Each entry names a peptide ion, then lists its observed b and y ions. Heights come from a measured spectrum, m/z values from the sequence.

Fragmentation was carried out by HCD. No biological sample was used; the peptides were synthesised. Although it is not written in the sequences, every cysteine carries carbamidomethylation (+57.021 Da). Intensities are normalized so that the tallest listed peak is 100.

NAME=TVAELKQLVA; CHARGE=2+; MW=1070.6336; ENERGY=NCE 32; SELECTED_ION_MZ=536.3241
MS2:
"189.123","25" = y2; "201.123","100" = b2; "272.160","14" = b3; "401.203","15" = b4; "558.361","20" = y5
"642.382","24" = b6; "671.445","15" = y6; "770.441","61" = b7; "800.488","13" = y7; "871.525","46" = y8
"883.525","42" = b8

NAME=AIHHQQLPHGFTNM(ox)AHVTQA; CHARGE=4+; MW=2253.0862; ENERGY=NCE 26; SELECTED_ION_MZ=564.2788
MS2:
"185.128","2" = b2; "218.114","3" = y2; "294.156","1" = b5++; "322.187","9" = b3; "354.858","1" = b9+++
"358.185","4" = b6++; "373.865","3" = b10+++; "414.727","7" = b7++; "422.888","5" = b11+++; "456.570","2" = b12+++
"459.246","5" = b4; "463.254","2" = b8++; "494.585","6" = b13+++; "531.783","7" = b9++; "543.597","9" = b14+++
"587.305","1" = b5; "612.962","34" = b16+++; "633.828","5" = b11++; "645.985","33" = b17+++; "679.667","100" = b18+++
"684.352","8" = b12++; "715.363","3" = b6; "722.353","41" = b19+++; "741.373","20" = b13++; "828.448","5" = b7
"850.410","5" = b15++; "918.939","2" = b16++

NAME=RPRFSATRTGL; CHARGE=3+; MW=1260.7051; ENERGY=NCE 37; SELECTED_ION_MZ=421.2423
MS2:
"132.102","29" = y1; "189.123","20" = y2; "205.635","23" = b3++; "254.161","21" = b2; "279.169","4" = b4++
"290.171","5" = y3; "322.685","5" = b5++; "353.198","1" = y7++; "358.204","9" = b6++; "408.727","22" = b7++
"410.262","1" = b3; "446.272","9" = y4; "486.778","1" = b8++; "504.783","7" = y9++; "547.320","45" = y5
"553.309","100" = y10++; "618.357","39" = y6; "705.389","39" = y7; "816.448","2" = b7; "852.457","26" = y8

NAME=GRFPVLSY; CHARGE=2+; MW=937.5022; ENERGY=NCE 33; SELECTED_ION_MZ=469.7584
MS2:
"182.081","100" = y1; "214.130","10" = b2; "269.113","75" = y2; "335.705","2" = b6++; "361.198","18" = b3
"379.221","3" = b7++; "382.197","1" = y3; "458.251","2" = b4; "557.319","73" = b5; "670.404","80" = b6
"725.387","1" = y6; "757.436","32" = b7

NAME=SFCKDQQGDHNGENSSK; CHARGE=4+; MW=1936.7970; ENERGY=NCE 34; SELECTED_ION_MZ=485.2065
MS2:
"147.113","33" = y1; "234.145","20" = y2; "235.108","24" = b2; "321.177","15" = y3; "435.220","18" = y4
"436.696","27" = y8++; "515.229","7" = y14+++; "522.721","30" = y10++; "568.573","100" = y15+++; "617.596","17" = y16+++
"621.284","27" = y6; "650.779","8" = y12++; "708.293","49" = y13++; "735.327","39" = y7; "772.340","22" = y14++
"872.386","11" = y8; "1044.434","11" = y10

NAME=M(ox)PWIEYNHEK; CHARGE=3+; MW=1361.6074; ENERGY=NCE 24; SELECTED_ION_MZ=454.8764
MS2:
"147.113","13" = y1; "207.111","3" = y3++; "245.095","5" = b2; "264.132","3" = y4++; "276.155","8" = y2
"345.664","30" = y5++; "410.185","14" = y6++; "413.214","17" = y3; "431.175","11" = b3; "466.727","100" = y7++
"527.257","29" = y4; "544.259","21" = b4; "559.767","36" = y8++; "608.293","80" = y9++; "673.301","28" = b5
"690.321","46" = y5; "819.363","39" = y6; "932.447","18" = y7

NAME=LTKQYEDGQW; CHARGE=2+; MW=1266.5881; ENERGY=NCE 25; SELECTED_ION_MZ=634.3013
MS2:
"205.097","92" = y1; "215.139","24" = b2; "333.156","8" = y2; "343.234","7" = b3; "390.177","5" = y3
"439.716","3" = b7++; "468.227","5" = b8++; "471.293","20" = b4; "505.204","9" = y4; "532.256","21" = b9++
"577.759","3" = y9++; "763.398","27" = b6; "797.310","7" = y6; "878.425","26" = b7; "925.369","6" = y7
"935.447","18" = b8; "1053.464","38" = y8; "1063.505","100" = b9; "1154.511","15" = y9

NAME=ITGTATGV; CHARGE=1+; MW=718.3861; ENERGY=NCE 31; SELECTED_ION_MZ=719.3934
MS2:
"175.108","32" = y2; "215.139","100" = b2; "272.160","19" = b3; "276.155","96" = y3; "347.193","35" = y4
"373.208","64" = b4; "444.245","58" = b5; "448.240","13" = y5; "505.262","26" = y6; "545.293","38" = b6
"602.314","61" = b7; "606.309","22" = y7

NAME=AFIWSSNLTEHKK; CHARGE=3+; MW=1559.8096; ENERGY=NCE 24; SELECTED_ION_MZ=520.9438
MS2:
"147.113","2" = y1; "219.113","34" = b2; "332.197","7" = b3; "412.267","1" = y3; "478.762","3" = y8++
"518.276","1" = b4; "522.278","25" = y9++; "615.317","97" = y10++; "642.357","3" = y5; "671.859","100" = y11++
"745.394","6" = y12++; "956.516","2" = y8; "1043.548","5" = y9

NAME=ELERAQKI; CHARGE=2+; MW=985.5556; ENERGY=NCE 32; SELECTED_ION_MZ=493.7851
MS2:
"132.102","30" = y1; "260.197","53" = y2; "428.238","30" = b7++; "599.315","22" = b5; "727.373","100" = b6
"744.436","65" = y6; "855.468","49" = b7

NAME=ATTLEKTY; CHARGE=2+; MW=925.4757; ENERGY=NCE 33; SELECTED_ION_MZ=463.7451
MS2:
"173.092","82" = b2; "182.081","68" = y1; "274.140","5" = b3; "283.129","40" = y2; "327.179","16" = y5++
"377.703","5" = y6++; "411.224","82" = y3; "428.227","2" = y7++; "516.266","2" = b5; "540.266","100" = y4
"653.350","60" = y5; "745.409","7" = b7; "754.398","42" = y6; "855.446","7" = y7

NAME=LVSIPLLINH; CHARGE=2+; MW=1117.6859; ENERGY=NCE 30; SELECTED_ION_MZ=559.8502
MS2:
"156.077","5" = y1; "213.160","46" = b2; "270.120","25" = y2; "300.192","38" = b3; "353.716","23" = y6++
"383.204","13" = y3; "413.276","4" = b4; "496.288","7" = y4; "706.425","100" = y6; "819.509","6" = y7
"906.541","40" = y8